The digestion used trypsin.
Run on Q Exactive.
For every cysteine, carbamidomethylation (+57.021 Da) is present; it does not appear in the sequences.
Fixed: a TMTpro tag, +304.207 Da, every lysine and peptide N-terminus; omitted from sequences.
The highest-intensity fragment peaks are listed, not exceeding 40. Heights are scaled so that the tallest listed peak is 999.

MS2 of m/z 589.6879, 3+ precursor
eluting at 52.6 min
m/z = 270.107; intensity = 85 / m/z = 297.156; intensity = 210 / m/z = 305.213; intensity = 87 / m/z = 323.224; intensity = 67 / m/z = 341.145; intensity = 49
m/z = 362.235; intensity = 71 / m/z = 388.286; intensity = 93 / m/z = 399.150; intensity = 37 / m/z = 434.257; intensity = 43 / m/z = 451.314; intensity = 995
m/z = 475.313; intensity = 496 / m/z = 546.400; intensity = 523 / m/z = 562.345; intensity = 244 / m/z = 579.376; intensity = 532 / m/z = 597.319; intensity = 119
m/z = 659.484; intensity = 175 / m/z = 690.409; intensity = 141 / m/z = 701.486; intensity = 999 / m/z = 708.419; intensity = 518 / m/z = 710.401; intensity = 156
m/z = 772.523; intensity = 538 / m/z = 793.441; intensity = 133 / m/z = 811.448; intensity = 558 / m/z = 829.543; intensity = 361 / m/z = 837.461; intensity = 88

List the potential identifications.
GIILAGTEEQK [0.99]

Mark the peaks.
305.213: tag ion
362.235: b1
451.314: y1
475.313: b2
562.345: y2-NH3
579.376: y2
690.409: y3-H2O
701.486: b4
708.419: y3
772.523: b5
829.543: b6
837.461: y4

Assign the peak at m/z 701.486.
That's b4 at m/z 701.486, in other words the first 4 residues (GIIL), charge 1+.

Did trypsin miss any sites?
Missed cleavages: none.

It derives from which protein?
Complex I assembly factor ACAD9, mitochondrial (ACAD9, Q9H845), residues 152 to 162.

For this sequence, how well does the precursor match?
The theoretical m/z is 589.6884, which gives an error of -0.9 ppm.